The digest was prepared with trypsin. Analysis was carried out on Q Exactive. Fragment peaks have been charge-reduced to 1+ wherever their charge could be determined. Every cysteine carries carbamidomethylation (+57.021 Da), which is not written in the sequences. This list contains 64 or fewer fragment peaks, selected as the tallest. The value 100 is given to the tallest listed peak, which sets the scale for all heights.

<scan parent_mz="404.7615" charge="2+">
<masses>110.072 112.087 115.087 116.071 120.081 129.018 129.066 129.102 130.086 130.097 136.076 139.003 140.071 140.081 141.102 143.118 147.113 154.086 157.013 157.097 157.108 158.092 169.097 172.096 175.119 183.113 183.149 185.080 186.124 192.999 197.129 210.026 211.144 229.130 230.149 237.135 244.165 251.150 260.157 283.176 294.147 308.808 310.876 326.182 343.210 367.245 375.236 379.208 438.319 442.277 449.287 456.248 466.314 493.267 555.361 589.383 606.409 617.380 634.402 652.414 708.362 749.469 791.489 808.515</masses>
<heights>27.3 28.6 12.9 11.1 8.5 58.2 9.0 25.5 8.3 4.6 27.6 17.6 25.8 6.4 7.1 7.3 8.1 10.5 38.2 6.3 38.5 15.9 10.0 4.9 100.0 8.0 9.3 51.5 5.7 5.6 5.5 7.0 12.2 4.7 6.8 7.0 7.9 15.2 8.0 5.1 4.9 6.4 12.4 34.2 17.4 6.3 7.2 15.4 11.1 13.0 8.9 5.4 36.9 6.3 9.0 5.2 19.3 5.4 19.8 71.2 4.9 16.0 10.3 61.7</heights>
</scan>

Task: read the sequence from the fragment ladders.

The 2+ precursor ion, m/z 404.7615, has neutral mass 807.508 Da.

From a start of water plus a proton (19.018), the y ions read from the C-terminal end:
y1 175.119: +156.101 = R
y3 343.210: +168.091 = a gap, perhaps A + P
y4 442.277: +99.067 = V
y5 555.361: +113.084 = L/I
y6 652.414: +97.053 = P
How far from the last y ion to MH+? 156.10 = R

b ions in order from the N-terminus, measured from a proton (1.007):
b(n) 367.245: +366.238 = a stretch that the mass alone does not identify
b(n) 466.314: +99.069 = V
b(n) 634.402: +168.088 = a gap, perhaps A + P
Remainder from the last b ion to MH+ minus water: 156.10 = R

These steps get as far as RPLV<168.088>R, leaving the gaps open. L = Leu or Ile.

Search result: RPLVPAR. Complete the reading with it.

- PA: calculated 168.090, observed 168.088
The peptide's calculated mass is 807.508 Da.

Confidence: 99%
Identified fragments: 175.119 y1+ | 343.210 y3+ | 442.277 y4+ | 555.361 y5+ | 652.414 y6+ | 367.245 b3+ | 466.314 b4+ | 634.402 b6+ | 157.108 y1-H2O+ | 158.092 y1-NH3+ | 229.130 y2-NH3+ | 326.182 y3-NH3+ | 237.135 b2-NH3+ | 449.287 b4-NH3+ | 617.380 b6-NH3+ | 438.319 a4+ | 606.409 a6+ | 808.515 precursor+ | 112.087 Imm-R-NH3